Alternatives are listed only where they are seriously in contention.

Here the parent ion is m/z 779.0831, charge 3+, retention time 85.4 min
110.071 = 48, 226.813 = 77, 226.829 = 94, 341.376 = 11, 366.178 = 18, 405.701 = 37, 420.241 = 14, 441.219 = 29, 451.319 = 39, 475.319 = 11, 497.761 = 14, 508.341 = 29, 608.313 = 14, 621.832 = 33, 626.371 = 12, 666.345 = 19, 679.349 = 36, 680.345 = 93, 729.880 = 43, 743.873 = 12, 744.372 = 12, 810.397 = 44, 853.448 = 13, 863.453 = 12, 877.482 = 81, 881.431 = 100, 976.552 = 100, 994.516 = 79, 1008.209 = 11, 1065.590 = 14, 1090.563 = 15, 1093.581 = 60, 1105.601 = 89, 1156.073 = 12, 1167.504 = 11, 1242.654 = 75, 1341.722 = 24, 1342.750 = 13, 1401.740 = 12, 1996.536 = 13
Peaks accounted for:
| m/z | ion |
|---|---|
| 110.07 | immonium H |
| 366.18 | int(VHQ[Deamidated]) |
| 420.24 | b1+ |
| 608.31 | y6+ |
| 621.83 | y12++ |
| 679.35 | y7+ |
| 680.35 | b9++ |
| 729.88 | b10++ |
| 810.40 | b4+ |
| 877.48 | y9+ |
| 881.43 | b5+ |
| 976.55 | y10+ |
| 994.52 | b6+ |
| 1065.59 | a7+ |
| 1093.58 | b7+ |
| 1105.60 | y11+ |
| 1242.65 | y12+ |
| 1341.72 | y13+ |
Putative peptide: [TMTpro]-DFNEALVHQ[Deamidated]VVVAYAAGAR
Reliability: 0.99
Lower-ranked matches: none
PTMs: a TMTpro tag on the N-terminus and deamidation on Q9
Calculated monoisotopic mass: 2334.2293 Da
Precursor error: -0.8 ppm
Intensity explained: 66%
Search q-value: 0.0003

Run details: Digest: trypsin. The measurements were made on Orbitrap Fusion Lumos.